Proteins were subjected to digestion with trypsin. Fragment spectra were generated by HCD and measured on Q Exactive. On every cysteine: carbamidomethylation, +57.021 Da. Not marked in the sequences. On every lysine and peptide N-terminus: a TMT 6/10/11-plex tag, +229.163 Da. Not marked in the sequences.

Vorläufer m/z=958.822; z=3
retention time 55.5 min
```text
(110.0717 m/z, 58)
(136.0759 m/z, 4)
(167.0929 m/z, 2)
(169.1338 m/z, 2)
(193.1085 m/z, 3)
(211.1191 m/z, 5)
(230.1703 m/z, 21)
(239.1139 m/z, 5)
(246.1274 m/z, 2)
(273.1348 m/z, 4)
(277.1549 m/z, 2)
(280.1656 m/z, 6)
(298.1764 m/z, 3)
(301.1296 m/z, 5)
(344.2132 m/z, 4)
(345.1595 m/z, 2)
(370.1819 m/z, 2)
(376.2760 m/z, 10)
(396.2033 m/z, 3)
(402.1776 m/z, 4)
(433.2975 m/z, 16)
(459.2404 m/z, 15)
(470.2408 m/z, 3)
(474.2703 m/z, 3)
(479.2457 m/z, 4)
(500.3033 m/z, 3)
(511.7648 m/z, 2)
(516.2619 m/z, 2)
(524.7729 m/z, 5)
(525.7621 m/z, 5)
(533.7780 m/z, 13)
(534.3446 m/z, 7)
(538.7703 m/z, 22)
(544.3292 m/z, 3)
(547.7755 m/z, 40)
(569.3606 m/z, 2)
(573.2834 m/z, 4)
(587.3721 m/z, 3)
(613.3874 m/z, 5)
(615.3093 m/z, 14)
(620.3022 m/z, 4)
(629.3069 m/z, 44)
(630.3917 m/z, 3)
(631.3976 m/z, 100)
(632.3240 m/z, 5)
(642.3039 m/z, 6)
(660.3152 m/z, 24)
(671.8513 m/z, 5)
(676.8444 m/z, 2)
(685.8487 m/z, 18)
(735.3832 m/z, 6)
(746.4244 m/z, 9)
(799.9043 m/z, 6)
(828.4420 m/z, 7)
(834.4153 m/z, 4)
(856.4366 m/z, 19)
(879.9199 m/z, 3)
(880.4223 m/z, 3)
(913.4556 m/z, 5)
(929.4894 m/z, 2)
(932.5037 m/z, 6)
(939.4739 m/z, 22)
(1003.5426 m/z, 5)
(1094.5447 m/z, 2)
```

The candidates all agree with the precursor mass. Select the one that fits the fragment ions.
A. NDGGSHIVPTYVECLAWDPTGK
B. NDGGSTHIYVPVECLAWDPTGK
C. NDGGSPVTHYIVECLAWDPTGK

The answer is NDGGSPVTHYIVECLAWDPTGK, option C.

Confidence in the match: secure
Fragment matches: y4 (631.3976) | Imm-H (110.0717) | b10^2 (629.3069) | b9^2 (547.7755) | b5 (660.3152) | b9-H2O^2 (538.7703) | b8-H2O (939.4739) | tag ion (230.1703) | b7 (856.4366) | b11^2 (685.8487) | y2 (433.2975) | b2 (459.2404) | y1 (376.2760) | y5 (746.4244) | y3 (534.3446) | a7 (828.4420) | b12^2 (735.3832) | internal PVT-H2O (280.1656) | b5-H2O (642.3039) | y6 (932.5037) | b13^2 (799.9043) | a5 (632.3240) | internal HY (301.1296) | y4-H2O (613.3874) | y7 (1003.5426) | internal TH-CO (211.1191) | internal TH (239.1139) | b1 (344.2132) | internal THY (402.1776) | b4 (573.2834) | Imm-Y (136.0759) | internal HY-CO (273.1348) | b10-H2O^2 (620.3022) | b14^2+i (880.4223) | b14^2 (879.9199) | internal PVT (298.1764) | b9 (1094.5447) | b3 (516.2619) | internal CLA (345.1595) | internal YI (277.1549) | b11-H2O^2 (676.8444)